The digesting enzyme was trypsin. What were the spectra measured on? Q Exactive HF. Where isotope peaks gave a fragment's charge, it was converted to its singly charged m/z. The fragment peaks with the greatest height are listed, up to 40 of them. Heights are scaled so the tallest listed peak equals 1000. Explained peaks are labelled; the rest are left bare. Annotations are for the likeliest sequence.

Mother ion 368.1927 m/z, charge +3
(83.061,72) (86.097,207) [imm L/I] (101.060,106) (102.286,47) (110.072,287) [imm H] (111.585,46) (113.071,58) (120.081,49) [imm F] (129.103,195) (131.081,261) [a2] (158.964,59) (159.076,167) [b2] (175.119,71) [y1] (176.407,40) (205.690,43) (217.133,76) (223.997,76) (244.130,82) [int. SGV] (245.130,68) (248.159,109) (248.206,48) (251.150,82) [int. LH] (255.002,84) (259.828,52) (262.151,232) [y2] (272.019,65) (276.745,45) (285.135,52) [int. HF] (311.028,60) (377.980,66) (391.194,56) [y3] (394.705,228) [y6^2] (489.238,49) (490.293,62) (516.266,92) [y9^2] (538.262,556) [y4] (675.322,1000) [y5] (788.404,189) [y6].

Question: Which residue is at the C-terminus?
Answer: Arginine (R)

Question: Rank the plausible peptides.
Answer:
#1 ASGVLHFESR: 0.99

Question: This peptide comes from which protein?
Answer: 6-phosphogluconate dehydrogenase, decarboxylating (VDGE_04413, A0A444S3I9), residues 329 to 338 (not unique: other genes encoding it, 1).

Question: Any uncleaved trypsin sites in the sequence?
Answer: None present.

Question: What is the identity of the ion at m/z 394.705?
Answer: The ion y6^2 accounts for m/z 394.705: the last 6 residues (LHFESR), charge 2+.